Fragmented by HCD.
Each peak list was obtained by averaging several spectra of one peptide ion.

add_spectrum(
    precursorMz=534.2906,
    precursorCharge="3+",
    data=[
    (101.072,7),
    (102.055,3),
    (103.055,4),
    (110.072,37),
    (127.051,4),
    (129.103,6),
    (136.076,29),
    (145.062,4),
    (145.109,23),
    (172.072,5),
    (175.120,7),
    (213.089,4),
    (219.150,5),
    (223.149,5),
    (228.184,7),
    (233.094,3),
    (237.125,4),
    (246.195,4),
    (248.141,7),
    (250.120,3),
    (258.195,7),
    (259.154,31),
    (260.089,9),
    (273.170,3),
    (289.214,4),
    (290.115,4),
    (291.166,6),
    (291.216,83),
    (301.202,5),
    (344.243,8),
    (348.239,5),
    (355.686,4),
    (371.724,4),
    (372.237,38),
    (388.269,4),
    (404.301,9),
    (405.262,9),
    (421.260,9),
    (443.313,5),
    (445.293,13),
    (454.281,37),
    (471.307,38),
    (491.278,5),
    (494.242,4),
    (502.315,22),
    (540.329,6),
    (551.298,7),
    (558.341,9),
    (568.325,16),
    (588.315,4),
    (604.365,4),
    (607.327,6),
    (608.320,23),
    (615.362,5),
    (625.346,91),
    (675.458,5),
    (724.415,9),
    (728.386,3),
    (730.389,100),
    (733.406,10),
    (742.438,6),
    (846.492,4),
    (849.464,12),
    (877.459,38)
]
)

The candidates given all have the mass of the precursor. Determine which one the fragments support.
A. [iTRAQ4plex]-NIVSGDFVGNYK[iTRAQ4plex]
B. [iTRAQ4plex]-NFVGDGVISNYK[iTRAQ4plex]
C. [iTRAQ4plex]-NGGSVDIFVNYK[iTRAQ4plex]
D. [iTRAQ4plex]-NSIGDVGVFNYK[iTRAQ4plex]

[iTRAQ4plex]-NIVSGDFVGNYK[iTRAQ4plex] (A). Series b and y, matched ions: 12 for A, 4 for B, 4 for C and 5 for D.

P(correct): 99%
Interpreted peaks: 291.216 -> y1+ | 454.281 -> y2+ | 568.325 -> y3+ | 625.346 -> y4+ | 724.415 -> y5+ | 259.154 -> b1+ | 372.237 -> b2+ | 471.307 -> b3+ | 558.341 -> b4+ | 615.362 -> b5+ | 730.389 -> b6+ | 877.459 -> b7+ | 551.298 -> y3-NH3+ | 607.327 -> y4-H2O+ | 608.320 -> y4-NH3+ | 540.329 -> b4-H2O+ | 344.243 -> a2+ | 443.313 -> a3+ | 849.464 -> a7+ | 127.051 -> int. SG-H2O | 145.062 -> int. SG | 172.072 -> int. GN | 260.089 -> int. SGD | 136.076 -> Y immonium | 145.109 -> intact tag